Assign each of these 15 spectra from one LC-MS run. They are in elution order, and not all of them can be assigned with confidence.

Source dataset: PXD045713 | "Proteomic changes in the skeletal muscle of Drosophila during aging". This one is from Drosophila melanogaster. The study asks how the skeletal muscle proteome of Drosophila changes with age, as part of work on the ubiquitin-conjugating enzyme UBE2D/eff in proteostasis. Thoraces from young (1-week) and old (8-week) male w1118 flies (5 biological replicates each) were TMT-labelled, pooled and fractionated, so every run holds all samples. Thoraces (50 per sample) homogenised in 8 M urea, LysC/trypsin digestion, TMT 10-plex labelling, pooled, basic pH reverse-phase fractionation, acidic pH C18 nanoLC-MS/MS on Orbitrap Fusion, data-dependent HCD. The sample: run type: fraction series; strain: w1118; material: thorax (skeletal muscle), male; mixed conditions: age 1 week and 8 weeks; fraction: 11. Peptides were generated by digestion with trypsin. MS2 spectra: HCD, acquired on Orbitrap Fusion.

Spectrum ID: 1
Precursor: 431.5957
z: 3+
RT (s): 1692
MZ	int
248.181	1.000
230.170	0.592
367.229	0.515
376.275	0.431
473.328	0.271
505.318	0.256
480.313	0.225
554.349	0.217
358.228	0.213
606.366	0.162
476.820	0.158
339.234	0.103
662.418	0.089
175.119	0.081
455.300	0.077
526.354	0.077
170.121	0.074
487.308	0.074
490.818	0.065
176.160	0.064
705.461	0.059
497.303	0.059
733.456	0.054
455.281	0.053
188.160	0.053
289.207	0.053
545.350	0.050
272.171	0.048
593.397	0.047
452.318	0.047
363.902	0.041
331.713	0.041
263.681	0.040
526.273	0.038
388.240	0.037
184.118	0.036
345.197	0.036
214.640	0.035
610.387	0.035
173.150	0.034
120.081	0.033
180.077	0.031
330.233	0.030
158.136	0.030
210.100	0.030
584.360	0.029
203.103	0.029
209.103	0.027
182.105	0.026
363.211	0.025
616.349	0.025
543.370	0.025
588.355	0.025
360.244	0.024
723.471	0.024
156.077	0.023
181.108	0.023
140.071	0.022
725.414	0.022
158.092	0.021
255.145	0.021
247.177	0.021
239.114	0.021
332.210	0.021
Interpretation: (+229.16)-QPVHEPK(+229.16)
Probability: 40%
Runners-up: none of these - 60%
Ions assigned:
whole tag 230.170
y1 376.275
y2 473.328
b3 554.349
b1 358.228
a3 526.354
b2 455.281
a1 330.233
y3-H2O 584.360

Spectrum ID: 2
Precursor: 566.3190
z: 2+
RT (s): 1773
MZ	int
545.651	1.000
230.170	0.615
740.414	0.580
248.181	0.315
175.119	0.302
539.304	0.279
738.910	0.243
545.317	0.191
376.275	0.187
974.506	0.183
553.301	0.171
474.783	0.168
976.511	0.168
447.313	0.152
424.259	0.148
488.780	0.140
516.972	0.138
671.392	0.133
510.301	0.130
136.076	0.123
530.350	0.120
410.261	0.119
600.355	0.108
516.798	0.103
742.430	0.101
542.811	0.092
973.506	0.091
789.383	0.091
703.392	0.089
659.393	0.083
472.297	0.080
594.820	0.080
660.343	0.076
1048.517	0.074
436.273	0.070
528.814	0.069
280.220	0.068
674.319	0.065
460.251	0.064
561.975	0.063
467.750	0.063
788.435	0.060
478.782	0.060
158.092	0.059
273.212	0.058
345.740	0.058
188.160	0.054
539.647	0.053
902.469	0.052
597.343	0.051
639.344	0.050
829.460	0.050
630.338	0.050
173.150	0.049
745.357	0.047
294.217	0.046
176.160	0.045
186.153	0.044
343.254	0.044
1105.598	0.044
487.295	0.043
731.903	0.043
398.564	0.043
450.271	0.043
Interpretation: (+229.16)-LEQAASQR
Probability: 90%
Runners-up: none
Elemental formula: C44[13C]4H83N14[15N]O16; Calculated mass: 1130.6247 Da; Source protein: Karst, isoform E (kst, A8JNJ6)
Ions assigned:
whole tag 230.170
y1 175.119
b4 671.392
b3 600.355
b5 742.430
y7 789.383
b2 472.297
y6 660.343
y1-NH3 158.092
b6 829.460
b1 343.254

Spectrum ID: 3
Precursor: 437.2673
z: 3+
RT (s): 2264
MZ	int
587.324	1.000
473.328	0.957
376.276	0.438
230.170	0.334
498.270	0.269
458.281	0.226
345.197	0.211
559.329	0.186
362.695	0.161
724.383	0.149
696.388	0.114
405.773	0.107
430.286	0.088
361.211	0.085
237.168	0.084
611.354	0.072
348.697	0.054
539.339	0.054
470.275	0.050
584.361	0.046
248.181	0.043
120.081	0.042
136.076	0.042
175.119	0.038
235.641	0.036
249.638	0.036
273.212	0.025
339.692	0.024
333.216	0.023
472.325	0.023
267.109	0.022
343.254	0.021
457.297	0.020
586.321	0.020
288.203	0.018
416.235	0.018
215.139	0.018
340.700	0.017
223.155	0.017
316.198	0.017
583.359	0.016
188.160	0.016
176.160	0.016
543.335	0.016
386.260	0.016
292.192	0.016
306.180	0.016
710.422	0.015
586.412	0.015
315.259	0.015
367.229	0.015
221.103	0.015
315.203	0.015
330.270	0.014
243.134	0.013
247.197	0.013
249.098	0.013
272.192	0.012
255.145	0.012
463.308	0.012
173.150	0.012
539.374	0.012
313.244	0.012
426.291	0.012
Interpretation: (+229.16)-DIEHIPK(+229.16)
Probability: 85%
Runners-up: none of these - 15%
Elemental formula: C54[13C]8H102N12[15N]2O16; Calculated mass: 1308.7807 Da; Source protein: N-terminal kinase-like protein (yata, Q9VAH7)
Ions assigned:
b3 587.324
y2 473.328
y1 376.276
whole tag 230.170
b2 458.281
b1 345.197
a3 559.329
b4 2+ 362.695
b4 724.383
a4 696.388
a2 430.286
y2 2+ 237.168
internal EH 267.109
internal IE-CO 215.139
y3 586.412
internal IE 243.134
internal EH-H2O 249.098

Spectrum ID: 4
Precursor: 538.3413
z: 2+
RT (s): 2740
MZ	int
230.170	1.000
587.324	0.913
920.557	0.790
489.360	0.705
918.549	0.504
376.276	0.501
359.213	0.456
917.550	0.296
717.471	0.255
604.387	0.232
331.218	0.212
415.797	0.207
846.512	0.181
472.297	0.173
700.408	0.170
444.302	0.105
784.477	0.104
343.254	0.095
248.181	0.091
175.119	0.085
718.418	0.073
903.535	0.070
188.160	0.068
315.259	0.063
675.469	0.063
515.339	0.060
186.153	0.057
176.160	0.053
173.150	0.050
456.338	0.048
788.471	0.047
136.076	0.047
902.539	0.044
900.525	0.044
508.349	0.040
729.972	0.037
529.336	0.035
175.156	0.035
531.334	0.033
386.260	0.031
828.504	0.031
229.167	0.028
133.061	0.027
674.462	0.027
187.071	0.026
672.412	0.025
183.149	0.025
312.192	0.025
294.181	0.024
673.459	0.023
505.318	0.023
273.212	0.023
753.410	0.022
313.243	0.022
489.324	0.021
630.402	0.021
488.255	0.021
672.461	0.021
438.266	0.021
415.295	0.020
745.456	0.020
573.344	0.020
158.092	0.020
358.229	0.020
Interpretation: (+229.16)-TLSVTGIR
Probability: 70%
Runners-up: none of these - 30%
Ions assigned:
whole tag 230.170
b1 331.218
b2 444.302
y1 175.119
b6 788.471
parent-H2O 2+ 529.336
b3 531.334
b4 630.402
y7 745.456
y1-NH3 158.092

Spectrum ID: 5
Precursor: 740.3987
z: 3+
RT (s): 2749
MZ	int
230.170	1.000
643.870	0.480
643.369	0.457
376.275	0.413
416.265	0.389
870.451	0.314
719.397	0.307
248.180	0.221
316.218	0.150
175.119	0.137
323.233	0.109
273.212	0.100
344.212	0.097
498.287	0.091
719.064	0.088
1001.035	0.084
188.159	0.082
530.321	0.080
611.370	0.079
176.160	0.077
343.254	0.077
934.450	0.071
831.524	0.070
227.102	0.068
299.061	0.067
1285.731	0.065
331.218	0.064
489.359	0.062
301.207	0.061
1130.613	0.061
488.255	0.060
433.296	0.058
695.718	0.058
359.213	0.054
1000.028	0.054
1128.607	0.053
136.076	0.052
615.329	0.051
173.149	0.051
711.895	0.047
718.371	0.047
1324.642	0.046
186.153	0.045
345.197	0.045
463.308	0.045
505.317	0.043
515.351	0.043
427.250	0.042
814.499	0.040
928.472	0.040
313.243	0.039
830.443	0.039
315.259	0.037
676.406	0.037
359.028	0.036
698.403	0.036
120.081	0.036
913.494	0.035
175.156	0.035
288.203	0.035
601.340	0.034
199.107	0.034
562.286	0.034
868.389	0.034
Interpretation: (+229.16)-NM(+15.99)ALSGDPELDGEIRK(+229.16)
Probability: 50%
Runners-up: none of these - 50%
Ions assigned:
whole tag 230.170
y9 2+ iso1 643.870
y9 2+ 643.369
y1 376.275
y5 2+ 416.265
b7-CH4SO 870.451
a1 316.218
y3 2+ 323.233
b1 344.212
b3-CH4SO 498.287
parent-CH4SO 3+ 719.064
y7 2+ 530.321
b4-CH4SO 611.370
b7 934.450
y5 831.524
y9 1285.731
y2-NH3 515.351
b2-CH4SO 427.250
y5-NH3 814.499
b5-CH4SO 698.403
b3 562.286

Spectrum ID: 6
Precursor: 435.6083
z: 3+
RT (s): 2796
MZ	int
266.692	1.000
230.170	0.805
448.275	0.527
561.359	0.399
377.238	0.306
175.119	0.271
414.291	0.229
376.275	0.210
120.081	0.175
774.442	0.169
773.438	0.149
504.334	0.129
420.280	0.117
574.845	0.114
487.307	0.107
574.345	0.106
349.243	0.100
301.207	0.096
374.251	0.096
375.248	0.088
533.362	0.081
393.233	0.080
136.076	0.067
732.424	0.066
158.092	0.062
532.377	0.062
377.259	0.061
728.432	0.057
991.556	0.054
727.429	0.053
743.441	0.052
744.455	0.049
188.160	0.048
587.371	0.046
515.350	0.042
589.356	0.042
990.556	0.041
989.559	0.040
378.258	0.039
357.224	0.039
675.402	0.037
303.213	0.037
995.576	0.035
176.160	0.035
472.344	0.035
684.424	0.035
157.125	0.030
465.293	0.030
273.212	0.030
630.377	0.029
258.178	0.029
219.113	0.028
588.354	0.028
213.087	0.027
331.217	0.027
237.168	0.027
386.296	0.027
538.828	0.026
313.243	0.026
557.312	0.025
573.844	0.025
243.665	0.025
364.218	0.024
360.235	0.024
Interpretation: (+229.16)-FALPDK(+229.16)R
Probability: 65%
Runners-up: none of these - 35%
Ions assigned:
y2 2+ 266.692
whole tag 230.170
b2 448.275
b3 561.359
b1 377.238
y1 175.119
imm F 120.081
b5 773.438
a2 420.280
a1 349.243
a3 533.362
y1-NH3 158.092
y2 532.377
y4-NH3 727.429
y4 744.455
y2-NH3 515.350
y3-NH3 630.377
y2-NH3 2+ 258.178
internal PD 213.087
y4-NH3 2+ 364.218

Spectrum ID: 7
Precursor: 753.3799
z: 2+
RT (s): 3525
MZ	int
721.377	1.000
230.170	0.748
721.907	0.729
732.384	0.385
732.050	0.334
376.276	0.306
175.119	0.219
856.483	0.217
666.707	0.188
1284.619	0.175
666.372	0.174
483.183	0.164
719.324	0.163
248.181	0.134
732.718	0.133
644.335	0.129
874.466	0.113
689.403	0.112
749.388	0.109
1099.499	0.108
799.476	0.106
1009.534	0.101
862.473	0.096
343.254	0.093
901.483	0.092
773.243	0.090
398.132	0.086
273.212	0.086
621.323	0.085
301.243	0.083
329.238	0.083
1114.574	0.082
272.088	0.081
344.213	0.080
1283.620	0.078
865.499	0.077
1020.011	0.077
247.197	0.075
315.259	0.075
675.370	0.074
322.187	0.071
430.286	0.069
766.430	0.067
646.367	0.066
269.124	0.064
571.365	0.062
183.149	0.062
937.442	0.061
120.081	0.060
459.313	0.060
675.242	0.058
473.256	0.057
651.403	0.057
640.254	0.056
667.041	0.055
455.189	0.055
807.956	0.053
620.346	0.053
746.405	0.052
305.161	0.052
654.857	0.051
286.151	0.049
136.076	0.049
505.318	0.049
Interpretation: (+229.16)-LSMNAQYM(+15.99)FR
Probability: 80%
Runners-up: none of these - 20%
Ions assigned:
parent-CH4SO 2+ 721.377
whole tag 230.170
y1 175.119
b6 874.466
y9-CH4SO 1099.499
b1 343.254
a1 315.259
b4 675.370
y2 322.187
b2 430.286
imm F 120.081
b5 746.405
y2-NH3 305.161
imm Y 136.076

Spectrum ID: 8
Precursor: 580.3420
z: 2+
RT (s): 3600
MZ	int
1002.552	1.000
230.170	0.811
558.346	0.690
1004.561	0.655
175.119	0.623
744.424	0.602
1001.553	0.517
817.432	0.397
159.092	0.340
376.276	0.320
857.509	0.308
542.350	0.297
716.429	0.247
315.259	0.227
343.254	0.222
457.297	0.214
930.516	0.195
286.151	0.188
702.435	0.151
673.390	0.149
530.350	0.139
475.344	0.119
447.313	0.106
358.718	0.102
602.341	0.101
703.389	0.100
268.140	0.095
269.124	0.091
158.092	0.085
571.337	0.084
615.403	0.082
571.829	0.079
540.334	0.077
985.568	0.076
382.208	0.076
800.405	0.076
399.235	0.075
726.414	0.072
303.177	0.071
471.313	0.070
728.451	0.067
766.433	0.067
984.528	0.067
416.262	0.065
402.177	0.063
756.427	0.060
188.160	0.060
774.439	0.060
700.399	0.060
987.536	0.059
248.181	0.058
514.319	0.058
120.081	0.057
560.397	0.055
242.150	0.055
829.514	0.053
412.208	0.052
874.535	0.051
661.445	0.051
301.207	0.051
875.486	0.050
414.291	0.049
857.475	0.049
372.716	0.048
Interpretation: (+229.16)-INTWLQR
Probability: 95%
Runners-up: none
Elemental formula: C50[13C]4H87N14[15N]O13; Calculated mass: 1158.6712 Da; Source protein: RE18169p (Dmel\CG12576, Q9VR57)
Ions assigned:
whole tag 230.170
b3 558.346
y1 175.119
b4 744.424
y6 817.432
imm W 159.092
b5 857.509
a4 716.429
a1 315.259
b1 343.254
b2 457.297
y2-NH3 286.151
a3 530.350
y4 602.341
y5 703.389
y1-NH3 158.092
parent-H2O 2+ 571.337
parent-NH3 2+ 571.829
b3-H2O 540.334
b6 985.568
y6-NH3 800.405
y3-NH3 399.235
b4-H2O 726.414
y2 303.177
y3 416.262
internal NTW 402.177
internal LQ 242.150
a5 829.514

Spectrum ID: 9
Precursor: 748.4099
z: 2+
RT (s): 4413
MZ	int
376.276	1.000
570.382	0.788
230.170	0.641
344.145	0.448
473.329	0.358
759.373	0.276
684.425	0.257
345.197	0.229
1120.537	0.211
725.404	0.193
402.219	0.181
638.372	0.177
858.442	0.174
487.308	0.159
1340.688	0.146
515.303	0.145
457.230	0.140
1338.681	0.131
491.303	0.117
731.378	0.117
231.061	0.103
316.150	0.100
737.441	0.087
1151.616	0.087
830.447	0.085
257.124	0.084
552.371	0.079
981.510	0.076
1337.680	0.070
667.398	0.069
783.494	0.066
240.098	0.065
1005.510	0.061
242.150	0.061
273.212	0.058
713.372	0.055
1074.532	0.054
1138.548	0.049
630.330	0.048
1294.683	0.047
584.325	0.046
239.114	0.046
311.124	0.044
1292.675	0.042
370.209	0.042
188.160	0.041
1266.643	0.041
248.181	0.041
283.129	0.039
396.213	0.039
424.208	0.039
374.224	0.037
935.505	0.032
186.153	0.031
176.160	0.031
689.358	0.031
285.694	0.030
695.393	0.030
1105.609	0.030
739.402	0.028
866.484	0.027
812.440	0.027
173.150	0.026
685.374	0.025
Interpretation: no confident match

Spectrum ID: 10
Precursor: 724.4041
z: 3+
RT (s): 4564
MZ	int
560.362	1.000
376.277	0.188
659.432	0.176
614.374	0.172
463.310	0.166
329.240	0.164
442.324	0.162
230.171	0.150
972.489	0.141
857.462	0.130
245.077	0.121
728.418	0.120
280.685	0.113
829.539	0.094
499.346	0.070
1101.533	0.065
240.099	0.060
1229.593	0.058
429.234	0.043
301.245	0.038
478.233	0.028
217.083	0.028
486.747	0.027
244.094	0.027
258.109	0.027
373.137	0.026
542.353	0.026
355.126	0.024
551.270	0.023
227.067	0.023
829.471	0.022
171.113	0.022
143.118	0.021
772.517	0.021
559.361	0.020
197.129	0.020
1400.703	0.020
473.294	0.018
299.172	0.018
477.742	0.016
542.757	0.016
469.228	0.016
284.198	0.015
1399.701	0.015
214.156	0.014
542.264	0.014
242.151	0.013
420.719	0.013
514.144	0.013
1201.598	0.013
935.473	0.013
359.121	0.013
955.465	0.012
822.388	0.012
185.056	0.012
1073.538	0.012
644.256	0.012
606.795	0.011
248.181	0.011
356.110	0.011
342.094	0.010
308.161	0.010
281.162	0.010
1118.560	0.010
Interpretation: (+229.16)-VLGDNEDEQIGIVPSK(+229.16)
Probability: 99%
Runners-up: none
Elemental formula: C89[13C]8H161N21[15N]2O32; Calculated mass: 2170.1887 Da
Ions assigned:
y3 560.362
y1 376.277
y4 659.432
b4 614.374
y2 463.310
b1 329.240
b2 442.324
whole tag 230.171
b7 972.489
b6 857.462
internal ED 245.077
b5 728.418
y3 2+ 280.685
y6 829.539
b3 499.346
b8 1101.533
internal EQ-H2O 240.099
b9 1229.593
a1 301.245
internal ED-CO 217.083
internal NE 244.094
internal EQ 258.109
internal DEQ 373.137
y3-H2O 542.353
internal DEQ-H2O 355.126
internal ED-H2O 227.067
a6 829.471
internal LG 171.113
internal LG-CO 143.118
y5 772.517
internal VP 197.129
b11 iso1 1400.703
internal QIG 299.172
internal IGI 284.198
b11 1399.701
internal QI-CO 214.156
internal QI 242.151
a9 1201.598
internal DNE 359.121
b7-NH3 955.465
a8 1073.538

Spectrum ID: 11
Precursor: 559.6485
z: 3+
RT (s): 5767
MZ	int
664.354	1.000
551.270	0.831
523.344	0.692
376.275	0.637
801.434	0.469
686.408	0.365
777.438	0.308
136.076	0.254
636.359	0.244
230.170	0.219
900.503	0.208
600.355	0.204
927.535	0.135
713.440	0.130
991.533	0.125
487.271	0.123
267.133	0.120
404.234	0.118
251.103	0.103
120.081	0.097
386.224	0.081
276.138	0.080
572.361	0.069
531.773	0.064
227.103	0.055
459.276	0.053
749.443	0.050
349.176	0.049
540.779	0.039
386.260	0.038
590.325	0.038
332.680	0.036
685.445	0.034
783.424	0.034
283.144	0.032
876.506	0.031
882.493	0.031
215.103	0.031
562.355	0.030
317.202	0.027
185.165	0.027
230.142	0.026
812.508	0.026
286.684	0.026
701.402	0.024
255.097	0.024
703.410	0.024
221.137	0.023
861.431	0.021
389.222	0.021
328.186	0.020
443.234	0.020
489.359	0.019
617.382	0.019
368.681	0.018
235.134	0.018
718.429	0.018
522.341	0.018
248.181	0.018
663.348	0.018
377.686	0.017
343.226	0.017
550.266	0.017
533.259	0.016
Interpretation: (+229.16)-SSM(+15.99)LLVDYFK(+229.16)
Probability: 99%
Runners-up: none
Elemental formula: C72[13C]8H127N13[15N]2O21S; Calculated mass: 1675.9261 Da
Ions assigned:
b4 664.354
b3 551.270
y2 523.344
y1 376.275
y4 801.434
y3 686.408
b5 777.438
imm Y 136.076
a4 636.359
whole tag 230.170
y5 900.503
b4-CH4SO 600.355
b7-CH4SO 927.535
b5-CH4SO 713.440
b7 991.533
b3-CH4SO 487.271
b2 404.234
imm F 120.081
b2-H2O 386.224
a5 749.443
y4-H2O 783.424
b6 876.506
y5-H2O 882.493
internal VD 215.103
b1 317.202
b6-CH4SO 812.508
internal LVD 328.186
b3-H2O 533.259

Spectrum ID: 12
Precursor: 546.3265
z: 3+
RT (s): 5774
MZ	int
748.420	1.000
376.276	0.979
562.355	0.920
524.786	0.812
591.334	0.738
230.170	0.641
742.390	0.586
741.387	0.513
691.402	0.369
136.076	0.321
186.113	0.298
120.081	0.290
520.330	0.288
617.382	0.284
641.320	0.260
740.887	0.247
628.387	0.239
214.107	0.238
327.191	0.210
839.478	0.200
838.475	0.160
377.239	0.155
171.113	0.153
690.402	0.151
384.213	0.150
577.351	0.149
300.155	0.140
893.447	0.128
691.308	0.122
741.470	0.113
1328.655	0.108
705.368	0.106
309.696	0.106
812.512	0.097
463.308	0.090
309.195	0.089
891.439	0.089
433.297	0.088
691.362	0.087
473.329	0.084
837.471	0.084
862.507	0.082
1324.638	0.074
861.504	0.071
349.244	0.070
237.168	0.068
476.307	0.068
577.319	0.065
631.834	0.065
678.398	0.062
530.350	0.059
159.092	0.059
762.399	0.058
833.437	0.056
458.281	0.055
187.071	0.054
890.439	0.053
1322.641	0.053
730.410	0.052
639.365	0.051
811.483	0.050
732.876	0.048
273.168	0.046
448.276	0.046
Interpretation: (+229.16)-DLIGIAFTGSGK(+229.16)
Probability: 98%
Runners-up: none
Elemental formula: C69[13C]8H127N15[15N]2O21; Calculated mass: 1635.9602 Da; Source protein: ATP-dependent RNA helicase abstrakt (abs, Q9V3C0)
Ions assigned:
y1 376.276
whole tag 230.170
imm F 120.081
y3 520.330
b4 628.387
y4 577.351
b5 741.470
b6 812.512
y2 433.297
y5 678.398
b2 458.281

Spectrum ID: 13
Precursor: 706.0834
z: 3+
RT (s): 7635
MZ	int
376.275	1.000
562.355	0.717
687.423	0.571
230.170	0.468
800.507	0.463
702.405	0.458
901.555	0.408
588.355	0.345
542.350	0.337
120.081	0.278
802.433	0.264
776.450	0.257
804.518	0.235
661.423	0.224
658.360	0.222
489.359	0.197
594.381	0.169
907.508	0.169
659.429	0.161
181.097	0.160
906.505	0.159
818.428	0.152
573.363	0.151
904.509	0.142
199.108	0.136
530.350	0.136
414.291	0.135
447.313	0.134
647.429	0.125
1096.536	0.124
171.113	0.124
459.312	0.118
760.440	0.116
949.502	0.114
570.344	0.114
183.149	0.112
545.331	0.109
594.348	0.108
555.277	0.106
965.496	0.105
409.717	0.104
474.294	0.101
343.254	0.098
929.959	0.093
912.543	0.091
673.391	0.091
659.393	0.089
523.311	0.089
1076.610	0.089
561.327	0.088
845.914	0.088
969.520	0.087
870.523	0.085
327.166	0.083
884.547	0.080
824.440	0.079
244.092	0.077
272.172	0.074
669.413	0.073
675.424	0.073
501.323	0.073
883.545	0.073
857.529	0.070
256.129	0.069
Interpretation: (+229.16)-LAQPNDTLVMPLFAK(+229.16)
Probability: 75%
Runners-up: none of these - 25%
Ions assigned:
y1 376.275
whole tag 230.170
b3 542.350
imm F 120.081
y5 804.518
y3 594.381
b2 414.291
y2 447.313
b1 343.254
y10-H2O 2+ 673.391
b7 969.520

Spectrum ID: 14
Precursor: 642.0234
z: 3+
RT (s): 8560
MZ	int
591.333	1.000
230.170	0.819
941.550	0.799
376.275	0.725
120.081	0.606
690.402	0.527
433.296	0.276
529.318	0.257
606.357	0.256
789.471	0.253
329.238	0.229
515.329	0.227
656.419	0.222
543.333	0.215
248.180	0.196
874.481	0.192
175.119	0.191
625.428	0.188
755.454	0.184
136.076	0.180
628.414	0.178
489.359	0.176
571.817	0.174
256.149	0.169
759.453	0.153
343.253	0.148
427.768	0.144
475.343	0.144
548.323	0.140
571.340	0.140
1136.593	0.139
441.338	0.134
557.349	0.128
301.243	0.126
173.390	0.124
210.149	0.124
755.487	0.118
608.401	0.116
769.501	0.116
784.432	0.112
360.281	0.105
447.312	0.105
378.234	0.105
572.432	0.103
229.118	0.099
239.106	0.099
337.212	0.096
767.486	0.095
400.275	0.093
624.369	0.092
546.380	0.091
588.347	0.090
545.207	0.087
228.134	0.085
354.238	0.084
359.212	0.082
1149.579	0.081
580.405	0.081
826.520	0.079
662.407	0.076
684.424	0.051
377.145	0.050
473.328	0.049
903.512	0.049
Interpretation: (+229.16)-VFDVVNFDMINIIR
Probability: 99%
Runners-up: none
Elemental formula: C86[13C]4H143N20[15N]O23S; Calculated mass: 1923.0491 Da; Source protein: peptidylprolyl isomerase (Dmel\CG3511, Q960Q8)
Ions assigned:
b3 591.333
whole tag 230.170
imm F 120.081
b4 690.402
b5 789.471
b1 329.238
y4 515.329
y7 874.481
y1 175.119
y5 628.414
y6 759.453
a1 301.243
a4 662.407
internal NFD 377.145
b6 903.512

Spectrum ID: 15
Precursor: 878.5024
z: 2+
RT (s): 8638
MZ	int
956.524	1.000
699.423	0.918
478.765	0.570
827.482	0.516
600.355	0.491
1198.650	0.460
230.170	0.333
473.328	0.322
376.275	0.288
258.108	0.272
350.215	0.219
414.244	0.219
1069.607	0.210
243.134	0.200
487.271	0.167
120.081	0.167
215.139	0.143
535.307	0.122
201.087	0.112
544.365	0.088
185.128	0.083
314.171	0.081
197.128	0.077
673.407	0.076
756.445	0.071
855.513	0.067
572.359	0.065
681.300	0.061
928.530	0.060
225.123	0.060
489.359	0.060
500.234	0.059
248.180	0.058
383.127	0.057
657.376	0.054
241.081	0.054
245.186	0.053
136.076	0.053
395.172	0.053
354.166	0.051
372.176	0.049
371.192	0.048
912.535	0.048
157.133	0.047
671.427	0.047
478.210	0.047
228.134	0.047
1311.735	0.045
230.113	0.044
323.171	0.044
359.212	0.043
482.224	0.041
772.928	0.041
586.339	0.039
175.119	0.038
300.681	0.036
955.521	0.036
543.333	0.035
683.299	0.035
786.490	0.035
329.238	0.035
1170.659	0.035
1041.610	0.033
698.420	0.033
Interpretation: (+229.16)-EQLVQELELAELL
Probability: 99%
Runners-up: none
Elemental formula: C76[13C]4H135N16[15N]O26; Calculated mass: 1754.9869 Da
Ions assigned:
b6 956.524
b4 699.423
b5 827.482
b3 600.355
b8 1198.650
whole tag 230.170
internal QE 258.108
b7 1069.607
internal EL 243.134
b2 487.271
internal EL-CO 215.139
internal AE 201.087
internal LA 185.128
internal ELA 314.171
a3 572.359
a6 928.530
internal EL-H2O 225.123
internal QELE 500.234
y2 245.186
internal ELE-H2O 354.166
internal ELE 372.176
internal QEL 371.192
internal LA-CO 157.133
a4 671.427
internal VQ 228.134
b9 1311.735
internal QE-CO 230.113
b1 359.212
a8 1170.659
a7 1041.610